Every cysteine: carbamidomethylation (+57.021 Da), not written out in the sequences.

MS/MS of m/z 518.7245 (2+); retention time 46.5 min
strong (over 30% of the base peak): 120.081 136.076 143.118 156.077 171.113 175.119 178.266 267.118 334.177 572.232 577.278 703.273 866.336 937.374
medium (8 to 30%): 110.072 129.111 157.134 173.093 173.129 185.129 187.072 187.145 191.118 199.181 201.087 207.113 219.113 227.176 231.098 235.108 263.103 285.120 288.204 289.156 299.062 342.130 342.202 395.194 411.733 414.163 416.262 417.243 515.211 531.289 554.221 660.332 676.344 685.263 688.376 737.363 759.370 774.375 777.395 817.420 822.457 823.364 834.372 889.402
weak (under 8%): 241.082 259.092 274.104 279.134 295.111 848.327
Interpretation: VAYMGTEEH, 99%
Calculated mass: 1035.4331 Da
Mass error: +1.3 ppm
Matched intensity: 50%
Source protein: Probable branched-chain amino acid ABC transporter, ATP-binding protein (RHE_PE00276, Q2K0R5)
Species: Rhizobium etli
Measured neutral mass: 1035.434 Da
Matched peaks:
156.08  y1
285.12  y2
414.16  y3
515.21  y4
572.23  y5
703.27  y6
866.34  y7
937.37  y8
171.11  b2
334.18  b3
554.22  y5-H2O
685.26  y6-H2O
848.33  y7-H2O
143.12  a2
207.11  internal AY-CO
231.10  internal TE
235.11  internal AY
241.08  internal EE-H2O
259.09  internal EE
267.12  internal YM-CO
295.11  internal YM
110.07  Imm-H
136.08  Imm-Y

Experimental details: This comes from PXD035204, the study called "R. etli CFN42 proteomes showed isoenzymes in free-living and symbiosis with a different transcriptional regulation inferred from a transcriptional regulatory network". The sample analysed here came from Rhizobium etli CFN 42. Digestion: trypsin. Instrument and fragmentation method: LTQ, HCD.